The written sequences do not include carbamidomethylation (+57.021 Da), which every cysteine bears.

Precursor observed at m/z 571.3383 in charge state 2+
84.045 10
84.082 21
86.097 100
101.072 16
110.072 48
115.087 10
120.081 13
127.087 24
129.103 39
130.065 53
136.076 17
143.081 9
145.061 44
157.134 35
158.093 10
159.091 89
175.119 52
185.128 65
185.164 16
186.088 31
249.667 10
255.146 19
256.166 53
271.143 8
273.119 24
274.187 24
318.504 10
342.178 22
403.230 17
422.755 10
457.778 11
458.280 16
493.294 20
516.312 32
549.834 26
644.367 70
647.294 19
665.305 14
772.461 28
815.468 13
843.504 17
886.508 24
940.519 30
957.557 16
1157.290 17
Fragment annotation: 175.119 -> y1+ +R, 274.187 -> y2+ +V, 403.230 -> y3+ +E, 516.312 -> y4+ +L, 644.367 -> y5+ +Q, 815.468 -> y6+ +K[Carbamyl], 886.508 -> y7+ +A, 957.557 -> y8+ +A, 185.128 -> b2+ +LA, 256.166 -> b3+ +A, 158.093 -> y1-NH3+, 940.519 -> y8-NH3+, 157.134 -> a2+, 115.087 -> int AA-CO, 143.081 -> int AA, 84.045 -> imm(E-H2O), 86.097 -> imm(L/I), 101.072 -> imm(Q)
Peptide: LAAAK[Carbamyl]QLEVR, good, 90%
Modified residues: carbamylation on K5 | Molecular formula: C49H88N16O15 | Share of listed intensity explained: 47% | Backbone bonds with an ion: 8 of 9 | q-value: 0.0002 | Source protein: Alginate biosynthesis transcriptional regulatory protein AlgB (algB, P23747) | Residues: 118-127 | Taxon: Pseudomonas aeruginosa

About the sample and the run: The sample material stems from Pseudomonas aeruginosa BWHPSA046. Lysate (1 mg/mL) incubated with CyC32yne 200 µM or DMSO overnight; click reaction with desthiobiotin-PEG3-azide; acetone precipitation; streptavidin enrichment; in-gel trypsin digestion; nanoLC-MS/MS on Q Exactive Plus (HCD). Digestion protease: trypsin. Source instrument: Q Exactive Plus. Multiply charged fragments may be listed at their singly charged m/z, since the data were charge-deconvoluted.